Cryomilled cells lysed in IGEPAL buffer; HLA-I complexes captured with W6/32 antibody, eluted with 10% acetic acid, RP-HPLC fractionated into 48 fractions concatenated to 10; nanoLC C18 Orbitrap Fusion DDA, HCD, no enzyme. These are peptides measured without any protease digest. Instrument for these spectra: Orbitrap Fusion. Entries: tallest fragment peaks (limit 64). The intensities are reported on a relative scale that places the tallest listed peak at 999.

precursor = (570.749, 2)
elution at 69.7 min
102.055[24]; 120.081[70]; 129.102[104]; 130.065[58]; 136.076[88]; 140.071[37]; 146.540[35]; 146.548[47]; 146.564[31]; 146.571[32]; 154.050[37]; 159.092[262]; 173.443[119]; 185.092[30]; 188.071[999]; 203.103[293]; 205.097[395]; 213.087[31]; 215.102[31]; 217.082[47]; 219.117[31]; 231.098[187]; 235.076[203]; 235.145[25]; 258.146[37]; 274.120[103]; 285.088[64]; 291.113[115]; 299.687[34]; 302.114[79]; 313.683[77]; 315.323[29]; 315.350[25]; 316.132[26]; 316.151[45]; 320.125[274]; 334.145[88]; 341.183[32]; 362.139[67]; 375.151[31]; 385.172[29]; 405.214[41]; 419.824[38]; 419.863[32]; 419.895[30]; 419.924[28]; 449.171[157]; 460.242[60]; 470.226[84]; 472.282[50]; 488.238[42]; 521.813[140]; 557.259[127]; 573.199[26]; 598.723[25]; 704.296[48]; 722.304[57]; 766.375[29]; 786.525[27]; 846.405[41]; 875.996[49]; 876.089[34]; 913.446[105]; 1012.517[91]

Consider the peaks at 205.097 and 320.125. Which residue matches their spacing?
The difference is 115.028, which corresponds to aspartate (D), residue mass 115.027.

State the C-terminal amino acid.
Tryptophan, symbol W.

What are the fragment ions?
102.055 is immonium E | 159.092 is immonium W | 203.103 is a2 | 205.097 is y1 | 213.087 is b2-H2O | 231.098 is b2 | 258.146 is int(SGL) | 302.114 is y2-H2O | 316.132 is int(SM[Oxidation]V-H2O) | 320.125 is y2 | 334.145 is int(SM[Oxidation]V) | 362.139 is int(M[Oxidation]VD) | 375.151 is b4 | 449.171 is int(SM[Oxidation]VD) | 460.242 is a5 | 470.226 is b5-H2O | 488.238 is b5 | 557.259 is b6-H2O | 704.296 is b7-H2O | 722.304 is b7 | 846.405 is y8-CH4SO

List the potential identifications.
- TESGLSM[Oxidation]VDW, secure, 99%

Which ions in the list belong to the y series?
y1 and y2.